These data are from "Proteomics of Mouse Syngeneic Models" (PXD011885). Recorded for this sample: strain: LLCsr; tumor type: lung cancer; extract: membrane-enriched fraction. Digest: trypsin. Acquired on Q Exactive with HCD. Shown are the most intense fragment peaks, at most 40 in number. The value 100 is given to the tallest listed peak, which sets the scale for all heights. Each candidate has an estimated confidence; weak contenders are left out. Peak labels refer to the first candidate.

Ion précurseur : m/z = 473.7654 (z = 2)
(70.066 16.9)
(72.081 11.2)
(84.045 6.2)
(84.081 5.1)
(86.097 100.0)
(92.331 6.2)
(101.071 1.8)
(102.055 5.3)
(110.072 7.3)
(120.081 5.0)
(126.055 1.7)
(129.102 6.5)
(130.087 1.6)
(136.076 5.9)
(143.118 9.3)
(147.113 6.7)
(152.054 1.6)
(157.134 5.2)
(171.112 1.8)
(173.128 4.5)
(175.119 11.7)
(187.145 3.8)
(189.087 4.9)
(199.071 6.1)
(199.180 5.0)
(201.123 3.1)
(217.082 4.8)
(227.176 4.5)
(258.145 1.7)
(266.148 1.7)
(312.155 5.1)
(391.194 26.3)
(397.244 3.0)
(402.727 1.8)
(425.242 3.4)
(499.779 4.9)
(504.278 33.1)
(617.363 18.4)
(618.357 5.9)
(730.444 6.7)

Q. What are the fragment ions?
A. y1+ +R = 175.119, y3+ +SE = 391.194, y4+ +L = 504.278, y5+ +L = 617.363, y6+ +L = 730.444, b2+ +ES = 217.082, b2-H2O+ = 199.071, b3-H2O+ = 312.155, b4-H2O+ = 425.242, a1+ = 102.055, a2+ = 189.087, internal SL-CO = 173.128, internal LL-CO = 199.180, internal SL = 201.123, internal LL = 227.176, immonium E-H2O = 84.045, immonium L/I = 86.097

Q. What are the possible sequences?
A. ESLLLSER
Est. probability: 99%

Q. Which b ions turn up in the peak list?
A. b2.